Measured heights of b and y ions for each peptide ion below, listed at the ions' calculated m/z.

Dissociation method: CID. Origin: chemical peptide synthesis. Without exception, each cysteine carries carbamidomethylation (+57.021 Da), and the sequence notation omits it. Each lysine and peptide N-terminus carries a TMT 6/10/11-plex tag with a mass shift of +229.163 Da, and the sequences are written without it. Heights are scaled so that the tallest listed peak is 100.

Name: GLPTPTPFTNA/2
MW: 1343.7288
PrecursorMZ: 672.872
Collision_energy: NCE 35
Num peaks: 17
204.098 1 y2
287.192 3 b1
305.146 4 y3
400.276 22 b2
452.214 1 y4
497.328 2 b3
549.267 76 y5
598.376 66 b4
650.314 11 y6
695.429 3 b5
747.367 47 y7
796.477 100 b6
848.415 1 y8
893.529 1 b7
945.468 14 y9
1040.598 10 b8
1141.646 8 b9

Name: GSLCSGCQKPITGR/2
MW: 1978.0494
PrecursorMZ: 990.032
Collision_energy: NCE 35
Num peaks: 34
287.192 1 b1
333.188 7 y3
374.224 22 b2
487.308 42 b3
543.325 95 y5
594.840 1 y8²⁺
623.350 3 y9²⁺
647.338 26 b4
666.866 7 y10²⁺
718.873 81 b9²⁺
734.370 17 b5
746.882 6 y11²⁺
767.400 8 b10²⁺
791.392 17 b6
803.424 20 y12²⁺
823.942 48 b11²⁺
846.940 16 y13²⁺
874.465 38 b12²⁺
900.583 48 y6
902.976 40 b13²⁺
951.423 43 b7
1028.641 16 y7
1079.481 34 b8
1188.672 14 y8
1245.693 35 y9
1332.726 48 y10
1436.739 100 b9
1492.756 51 y11
1533.792 3 b10
1605.840 9 y12
1646.876 10 b11
1692.872 15 y13
1747.924 3 b12
1804.945 15 b13

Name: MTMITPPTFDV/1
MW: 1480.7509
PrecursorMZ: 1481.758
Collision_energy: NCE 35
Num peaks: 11
462.258 6 b2
578.282 3 y5
593.299 29 b3
675.335 49 y6
706.383 50 b4
776.383 4 y7
807.431 100 b5
904.483 3 b6
1102.584 9 b8
1249.652 9 b9
1364.679 41 b10

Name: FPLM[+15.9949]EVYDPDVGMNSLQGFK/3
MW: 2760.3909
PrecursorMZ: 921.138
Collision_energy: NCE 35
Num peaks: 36
354.716 1 y4²⁺
376.276 58 y1
377.239 21 b1
411.258 1 y5²⁺
511.795 2 y7²⁺
523.344 22 y2
577.315 2 y8²⁺
580.366 88 y3
587.375 9 b3
605.826 14 y9²⁺
655.360 6 y10²⁺
708.424 54 y4
734.411 6 b4
761.400 67 y12²⁺
818.914 27 y13²⁺
821.508 17 y5
863.453 16 b5
900.445 15 y14²⁺
908.540 15 y6
962.522 49 b6
1014.501 2 y16²⁺
1022.583 22 y7
1088.019 1 y17²⁺
1125.585 50 b7
1153.624 6 y8
1193.087 4 y19²⁺
1210.645 33 y9
1240.612 100 b8
1309.714 2 y10
1424.740 1 y11
1452.692 7 b10
1521.793 4 y12
1551.760 26 b11
1608.782 4 b12
1636.820 1 y13
1739.822 3 b13

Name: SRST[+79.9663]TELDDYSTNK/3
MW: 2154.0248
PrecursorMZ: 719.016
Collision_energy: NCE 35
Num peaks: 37
237.155 2 b2²⁺
280.671 1 b3²⁺
296.187 1 y3²⁺
317.202 2 b1
371.178 4 b4²⁺
376.276 19 y1
421.234 2 y5²⁺
473.303 8 b2
478.748 2 y6²⁺
486.223 19 b6²⁺
490.319 18 y2
536.261 1 y7²⁺
542.766 24 b7²⁺
560.335 14 b3
591.366 38 y3
592.803 12 y8²⁺
600.279 56 b8²⁺
657.792 100 b9²⁺
678.398 52 y4
707.849 40 y10²⁺
739.324 28 b10²⁺
741.349 5 b4
782.840 11 b11²⁺
833.364 14 b12²⁺
841.462 67 y5
842.397 25 b5
890.385 15 b13²⁺
919.922 2 y13²⁺
956.489 36 y6
971.440 3 b6
1071.516 12 y7
1084.524 2 b7
1184.600 8 y8
1199.551 2 b8
1313.642 2 y9
1314.578 2 b9
1414.690 4 y10